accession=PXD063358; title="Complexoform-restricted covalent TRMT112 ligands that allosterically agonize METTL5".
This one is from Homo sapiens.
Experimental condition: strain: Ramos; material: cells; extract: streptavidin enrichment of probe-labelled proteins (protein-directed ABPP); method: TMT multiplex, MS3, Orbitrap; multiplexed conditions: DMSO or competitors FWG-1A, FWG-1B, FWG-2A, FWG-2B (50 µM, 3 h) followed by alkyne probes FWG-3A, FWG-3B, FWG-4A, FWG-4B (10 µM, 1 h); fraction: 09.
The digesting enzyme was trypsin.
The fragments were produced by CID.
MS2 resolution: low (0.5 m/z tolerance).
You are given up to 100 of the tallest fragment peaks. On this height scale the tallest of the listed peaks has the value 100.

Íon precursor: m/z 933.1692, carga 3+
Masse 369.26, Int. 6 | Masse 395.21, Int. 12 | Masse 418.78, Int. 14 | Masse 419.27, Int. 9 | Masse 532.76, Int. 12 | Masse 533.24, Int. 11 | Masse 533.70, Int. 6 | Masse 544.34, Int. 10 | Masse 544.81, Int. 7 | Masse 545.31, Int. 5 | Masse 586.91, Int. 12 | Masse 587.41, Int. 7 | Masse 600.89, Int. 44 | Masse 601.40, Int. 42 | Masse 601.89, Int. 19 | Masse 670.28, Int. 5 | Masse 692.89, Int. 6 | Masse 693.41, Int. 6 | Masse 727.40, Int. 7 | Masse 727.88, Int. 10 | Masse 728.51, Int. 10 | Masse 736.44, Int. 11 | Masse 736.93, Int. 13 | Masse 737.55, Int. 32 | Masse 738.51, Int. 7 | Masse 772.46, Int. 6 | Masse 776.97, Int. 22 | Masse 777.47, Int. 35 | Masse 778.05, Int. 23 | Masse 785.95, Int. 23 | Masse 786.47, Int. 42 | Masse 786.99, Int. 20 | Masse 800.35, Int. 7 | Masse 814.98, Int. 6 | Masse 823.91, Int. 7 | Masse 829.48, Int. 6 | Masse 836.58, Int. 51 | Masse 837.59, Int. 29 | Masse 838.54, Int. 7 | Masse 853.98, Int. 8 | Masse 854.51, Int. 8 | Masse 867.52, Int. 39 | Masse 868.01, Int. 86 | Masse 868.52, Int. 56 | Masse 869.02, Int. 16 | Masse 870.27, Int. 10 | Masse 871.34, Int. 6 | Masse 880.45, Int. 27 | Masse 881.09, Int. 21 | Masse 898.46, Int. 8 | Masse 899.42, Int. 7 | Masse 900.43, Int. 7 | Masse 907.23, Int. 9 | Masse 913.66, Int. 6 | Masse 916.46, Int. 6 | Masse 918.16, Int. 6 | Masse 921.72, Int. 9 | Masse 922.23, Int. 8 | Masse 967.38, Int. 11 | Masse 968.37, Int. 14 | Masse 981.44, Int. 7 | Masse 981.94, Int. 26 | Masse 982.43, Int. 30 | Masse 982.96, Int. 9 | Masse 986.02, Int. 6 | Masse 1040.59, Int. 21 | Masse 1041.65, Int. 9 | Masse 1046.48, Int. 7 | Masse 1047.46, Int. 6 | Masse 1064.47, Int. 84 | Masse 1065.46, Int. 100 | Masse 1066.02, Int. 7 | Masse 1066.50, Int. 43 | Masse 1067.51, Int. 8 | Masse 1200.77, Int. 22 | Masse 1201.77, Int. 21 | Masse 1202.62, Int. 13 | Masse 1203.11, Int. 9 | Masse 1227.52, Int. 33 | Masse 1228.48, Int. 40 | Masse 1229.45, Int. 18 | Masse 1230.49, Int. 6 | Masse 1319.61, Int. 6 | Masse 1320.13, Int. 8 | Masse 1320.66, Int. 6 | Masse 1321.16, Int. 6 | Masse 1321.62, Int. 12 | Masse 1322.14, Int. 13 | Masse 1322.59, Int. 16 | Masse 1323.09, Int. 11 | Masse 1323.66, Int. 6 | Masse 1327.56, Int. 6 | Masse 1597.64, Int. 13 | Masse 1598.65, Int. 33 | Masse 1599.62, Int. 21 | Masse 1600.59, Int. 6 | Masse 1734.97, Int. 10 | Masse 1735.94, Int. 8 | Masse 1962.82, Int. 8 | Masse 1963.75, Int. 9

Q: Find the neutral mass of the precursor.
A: With 1.00728 as the proton mass, (m/z − 1.00728) × 3 = 2796.486 Da.

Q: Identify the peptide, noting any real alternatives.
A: (+304.21)-K(+304.21)VPPGLPSSVYPPSSGEDYGR (very high, 99%)

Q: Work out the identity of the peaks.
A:
395.21,y3
870.27,y8
967.38,y9
1064.47,y10
532.76,y10++
1227.52,y11
1597.64,y15
981.94,y19++
737.55,b1
369.26,b1++
836.58,b2
418.78,b2++
544.34,b5++
1200.77,b6
600.89,b6++
692.89,b8++
736.93,b9++
786.47,b10++
868.01,b11++
1046.48,y10-H2O
776.97,b10-H2O++
907.23,b12-H2O++
738.51,b1 isotope
837.59,b2 isotope
871.34,y8 isotope

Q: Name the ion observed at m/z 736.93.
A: m/z: 736.93 | Ion: b9++ | Description: the first 9 residues (KVPPGLPSS), charge 2+

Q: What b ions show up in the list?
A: b1, b2, b5, b6, b8, b9, b10 and b11.

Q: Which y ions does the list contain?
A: y3, y8, y9, y10, y11, y15 and y19.